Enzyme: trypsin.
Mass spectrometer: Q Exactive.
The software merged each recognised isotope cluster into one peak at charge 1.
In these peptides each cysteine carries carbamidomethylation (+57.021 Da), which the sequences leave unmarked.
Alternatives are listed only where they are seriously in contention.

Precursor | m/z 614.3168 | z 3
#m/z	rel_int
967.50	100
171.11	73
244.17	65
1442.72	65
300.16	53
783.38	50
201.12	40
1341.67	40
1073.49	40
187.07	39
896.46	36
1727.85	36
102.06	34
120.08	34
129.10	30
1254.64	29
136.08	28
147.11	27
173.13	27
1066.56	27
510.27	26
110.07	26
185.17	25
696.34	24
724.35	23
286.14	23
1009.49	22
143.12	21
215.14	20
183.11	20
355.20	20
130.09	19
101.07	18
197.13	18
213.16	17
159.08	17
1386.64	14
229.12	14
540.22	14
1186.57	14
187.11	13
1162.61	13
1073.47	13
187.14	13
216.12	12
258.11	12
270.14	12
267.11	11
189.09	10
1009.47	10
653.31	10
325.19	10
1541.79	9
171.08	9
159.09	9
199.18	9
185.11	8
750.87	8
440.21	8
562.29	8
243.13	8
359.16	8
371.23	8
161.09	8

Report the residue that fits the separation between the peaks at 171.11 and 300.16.
The peaks are 129.05 apart, matching glutamate (E) with residue mass 129.04.

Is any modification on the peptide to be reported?
Modifications to report: none.

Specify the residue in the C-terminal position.
That is lysine (K).

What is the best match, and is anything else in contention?
1. IGEVTSSTVALSWHEPK [99%]

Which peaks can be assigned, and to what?
147.11 y1, 244.17 y2, 187.11 y3(2+), 510.27 y4, 696.34 y5, 783.38 y6, 896.46 y7, 967.50 y8, 1066.56 y9, 1254.64 y11, 1341.67 y12, 1442.72 y13, 1541.79 y14, 1727.85 y16, 171.11 b2, 300.16 b3, 129.10 y1-H2O, 130.09 y1-NH3, 355.20 y3-H2O, 143.12 a2, 159.08 int(GE-CO), 161.09 int(TS-CO), 171.08 int(TS-H2O), 173.13 int(VT-CO), 183.11 int(VT-H2O), 187.07 int(GE), 189.09 int(TS), 201.12 int(VT), 229.12 int(EV), 267.11 int(HE), 286.14 int(GEV), 371.23 int(VALS), 540.22 int(SWHE), 102.06 immonium E, 110.07 immonium H, 159.09 immonium W

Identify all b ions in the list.
b2 and b3.

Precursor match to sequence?
Since the calculated m/z is 614.3195, the error works out to -4.4 ppm.

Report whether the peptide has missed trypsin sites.
None were missed.